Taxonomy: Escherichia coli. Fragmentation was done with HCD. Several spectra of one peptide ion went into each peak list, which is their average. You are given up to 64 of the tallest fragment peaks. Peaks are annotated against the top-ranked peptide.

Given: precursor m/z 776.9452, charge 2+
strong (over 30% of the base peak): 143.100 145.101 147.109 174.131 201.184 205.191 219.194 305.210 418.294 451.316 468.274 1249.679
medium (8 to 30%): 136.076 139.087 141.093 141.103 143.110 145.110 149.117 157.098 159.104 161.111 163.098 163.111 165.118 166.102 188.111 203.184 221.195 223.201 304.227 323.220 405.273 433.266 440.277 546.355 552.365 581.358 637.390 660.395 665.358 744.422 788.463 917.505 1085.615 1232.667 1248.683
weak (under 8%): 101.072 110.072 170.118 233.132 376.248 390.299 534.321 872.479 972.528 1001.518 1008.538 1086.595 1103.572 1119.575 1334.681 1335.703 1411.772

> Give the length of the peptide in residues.
Length: 7 residues.

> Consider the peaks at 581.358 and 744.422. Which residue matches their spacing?
Difference 163.064, in line with tyrosine (Y) (residue mass 163.063).

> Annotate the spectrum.
y1+ +K(+304.21): 451.316
y2+ +T: 552.365
y5+ +YQE: 972.528
y6+ +L: 1085.615
b1+ +(+304.21)-Y: 468.274
b2+ +L: 581.358
b3+ +Y: 744.422
b4+ +Q: 872.479
b5+ +E: 1001.518
a1+: 440.277
imm. Q: 101.072
imm. Y: 136.076
tag ion: 305.210

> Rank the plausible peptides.
(+304.21)-YLYQETK(+304.21) (high)

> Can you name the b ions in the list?
b1, b2, b3, b4 and b5.

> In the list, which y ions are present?
y1, y2, y5 and y6.

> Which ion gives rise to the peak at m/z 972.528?
The signal at m/z 972.528 corresponds to y5+, namely the last 5 residues (YQETK), charge 1+.